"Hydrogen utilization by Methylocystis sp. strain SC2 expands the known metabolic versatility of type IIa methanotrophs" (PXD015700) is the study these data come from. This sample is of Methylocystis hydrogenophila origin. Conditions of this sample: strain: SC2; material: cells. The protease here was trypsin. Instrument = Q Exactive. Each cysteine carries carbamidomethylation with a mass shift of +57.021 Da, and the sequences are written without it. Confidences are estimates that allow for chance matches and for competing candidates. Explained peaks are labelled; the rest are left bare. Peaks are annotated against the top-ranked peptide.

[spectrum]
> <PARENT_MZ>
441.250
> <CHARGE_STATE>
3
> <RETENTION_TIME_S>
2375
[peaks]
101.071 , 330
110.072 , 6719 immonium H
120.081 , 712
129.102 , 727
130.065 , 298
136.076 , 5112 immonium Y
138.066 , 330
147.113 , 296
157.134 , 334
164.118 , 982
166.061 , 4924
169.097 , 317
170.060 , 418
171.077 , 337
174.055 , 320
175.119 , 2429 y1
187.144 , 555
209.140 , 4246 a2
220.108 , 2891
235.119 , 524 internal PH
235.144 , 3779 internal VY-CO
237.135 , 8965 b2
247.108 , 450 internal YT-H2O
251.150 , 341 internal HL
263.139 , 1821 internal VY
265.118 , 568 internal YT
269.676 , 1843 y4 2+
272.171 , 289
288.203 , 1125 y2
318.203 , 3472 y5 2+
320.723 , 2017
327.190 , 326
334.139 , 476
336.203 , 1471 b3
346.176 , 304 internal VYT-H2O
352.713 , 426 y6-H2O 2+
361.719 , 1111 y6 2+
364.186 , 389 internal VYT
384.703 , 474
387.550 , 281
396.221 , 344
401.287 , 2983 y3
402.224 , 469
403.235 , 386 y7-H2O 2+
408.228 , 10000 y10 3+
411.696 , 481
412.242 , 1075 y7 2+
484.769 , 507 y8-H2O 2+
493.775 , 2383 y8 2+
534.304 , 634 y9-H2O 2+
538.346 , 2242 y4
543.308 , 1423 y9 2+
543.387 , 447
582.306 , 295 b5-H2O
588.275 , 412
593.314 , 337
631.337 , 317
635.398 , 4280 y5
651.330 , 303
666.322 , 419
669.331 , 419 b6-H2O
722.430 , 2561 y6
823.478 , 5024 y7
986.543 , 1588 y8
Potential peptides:
* VHVYTSPHLLR | medium
* VHVYTSPHLIR | very low
I/L variants: identical fragment masses.